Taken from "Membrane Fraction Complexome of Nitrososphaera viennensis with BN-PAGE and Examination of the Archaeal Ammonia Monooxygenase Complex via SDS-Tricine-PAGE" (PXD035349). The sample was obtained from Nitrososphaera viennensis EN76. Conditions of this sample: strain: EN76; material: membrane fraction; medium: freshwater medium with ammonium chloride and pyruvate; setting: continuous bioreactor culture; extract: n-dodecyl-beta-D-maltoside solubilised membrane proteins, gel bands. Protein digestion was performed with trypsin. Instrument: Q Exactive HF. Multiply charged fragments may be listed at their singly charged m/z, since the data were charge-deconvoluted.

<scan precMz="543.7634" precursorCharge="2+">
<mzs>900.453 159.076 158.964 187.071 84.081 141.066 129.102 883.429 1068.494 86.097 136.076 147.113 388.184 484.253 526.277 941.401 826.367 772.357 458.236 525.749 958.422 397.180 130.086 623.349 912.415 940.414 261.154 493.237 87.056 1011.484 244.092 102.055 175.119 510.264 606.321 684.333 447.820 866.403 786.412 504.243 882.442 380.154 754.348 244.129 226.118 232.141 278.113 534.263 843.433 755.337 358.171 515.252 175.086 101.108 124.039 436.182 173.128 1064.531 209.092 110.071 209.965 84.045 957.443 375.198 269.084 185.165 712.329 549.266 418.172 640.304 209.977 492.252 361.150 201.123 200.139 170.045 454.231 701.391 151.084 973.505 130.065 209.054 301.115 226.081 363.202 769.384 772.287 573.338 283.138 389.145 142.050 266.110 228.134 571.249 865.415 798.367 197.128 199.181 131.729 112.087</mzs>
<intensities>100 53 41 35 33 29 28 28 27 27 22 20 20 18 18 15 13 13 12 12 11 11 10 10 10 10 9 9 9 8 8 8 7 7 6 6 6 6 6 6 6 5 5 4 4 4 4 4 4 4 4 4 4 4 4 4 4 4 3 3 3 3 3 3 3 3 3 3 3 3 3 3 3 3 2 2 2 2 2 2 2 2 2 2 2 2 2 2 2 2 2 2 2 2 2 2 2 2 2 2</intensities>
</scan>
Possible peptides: unidentified